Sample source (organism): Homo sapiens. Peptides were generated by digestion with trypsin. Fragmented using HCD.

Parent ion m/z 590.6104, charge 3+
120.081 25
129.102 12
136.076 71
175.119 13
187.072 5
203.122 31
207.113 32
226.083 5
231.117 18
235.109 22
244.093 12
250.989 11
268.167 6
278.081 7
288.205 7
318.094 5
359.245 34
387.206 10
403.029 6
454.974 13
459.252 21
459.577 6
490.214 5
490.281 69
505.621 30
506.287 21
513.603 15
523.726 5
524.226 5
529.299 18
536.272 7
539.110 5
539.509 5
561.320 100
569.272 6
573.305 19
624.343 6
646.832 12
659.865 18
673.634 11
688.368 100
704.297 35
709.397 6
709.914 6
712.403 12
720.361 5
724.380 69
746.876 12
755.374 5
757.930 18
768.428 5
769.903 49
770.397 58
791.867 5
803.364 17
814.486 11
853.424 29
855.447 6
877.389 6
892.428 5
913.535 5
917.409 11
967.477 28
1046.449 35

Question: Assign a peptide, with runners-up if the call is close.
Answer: MVGVSDDVNEYAMALR
Posterior probability: 0.99

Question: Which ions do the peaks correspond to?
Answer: imm(Y) = 136.076, y1 = 175.119, a2 = 203.122, int(YA-CO) = 207.113, int(NE-H2O) = 226.083, b2 = 231.117, int(YA) = 235.109, int(NE) = 244.093, y2 = 288.205, int(SDD) = 318.094, y3 = 359.245, b4 = 387.206, y4 = 490.281, y5 = 561.320, b7 = 704.297, y6 = 724.380, b8 = 803.364, y7 = 853.424, b9 = 917.409, y8 = 967.477, b10 = 1046.449